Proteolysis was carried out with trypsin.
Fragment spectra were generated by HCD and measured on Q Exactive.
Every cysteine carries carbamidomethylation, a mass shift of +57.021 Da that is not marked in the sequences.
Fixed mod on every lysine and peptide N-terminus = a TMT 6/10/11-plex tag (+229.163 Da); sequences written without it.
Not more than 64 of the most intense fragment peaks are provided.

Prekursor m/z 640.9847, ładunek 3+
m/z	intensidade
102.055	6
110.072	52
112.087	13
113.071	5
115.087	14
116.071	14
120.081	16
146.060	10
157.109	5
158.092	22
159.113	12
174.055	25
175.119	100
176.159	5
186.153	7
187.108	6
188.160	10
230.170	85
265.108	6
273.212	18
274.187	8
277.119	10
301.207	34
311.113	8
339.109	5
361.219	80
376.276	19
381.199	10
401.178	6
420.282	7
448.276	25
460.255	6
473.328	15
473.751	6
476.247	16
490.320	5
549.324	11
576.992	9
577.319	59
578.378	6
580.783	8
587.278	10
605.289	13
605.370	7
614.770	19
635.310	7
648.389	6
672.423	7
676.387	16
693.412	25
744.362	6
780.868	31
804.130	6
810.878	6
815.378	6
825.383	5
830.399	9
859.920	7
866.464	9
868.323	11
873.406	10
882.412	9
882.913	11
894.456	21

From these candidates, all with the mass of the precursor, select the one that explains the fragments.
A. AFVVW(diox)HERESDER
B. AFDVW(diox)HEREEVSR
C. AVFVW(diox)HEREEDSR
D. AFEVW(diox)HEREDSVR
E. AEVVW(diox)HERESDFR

Candidate D.

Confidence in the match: 0.90
Peak annotations: 175.12 y(1)+ | 230.17 tag ion | 361.22 y(3)+ | 577.32 b(3)+ | 110.07 Imm-H | 301.21 b(1)+ | 780.87 b(10)++ | 448.28 b(2)+ | 158.09 y(1)-NH3+ | 894.46 b(5)+ | 614.77 y(9)-NH3++ | 273.21 a(1)+ | 476.25 y(4)+ | 676.39 b(4)+ | 120.08 Imm-F | 112.09 Imm-R-NH3 | 605.29 y(5)+ | 159.11 int SV-CO | 549.32 a(3)+ | 873.41 y(7)-NH3+ | 381.20 y(6)++ | 587.28 y(5)-H2O+ | 277.12 int FE | 866.46 a(5)+ | 274.19 y(2)+ | 580.78 b(7)++ | 635.31 parent-NH3+++ | 420.28 a(2)+ | 815.38 b(11)-H2O++ | 744.36 y(6)-NH3+ | 102.06 Imm-E | 648.39 a(4)+ | 810.88 y(12)++ | 401.18 int RED | 187.11 int SV | 157.11 y(1)-H2O+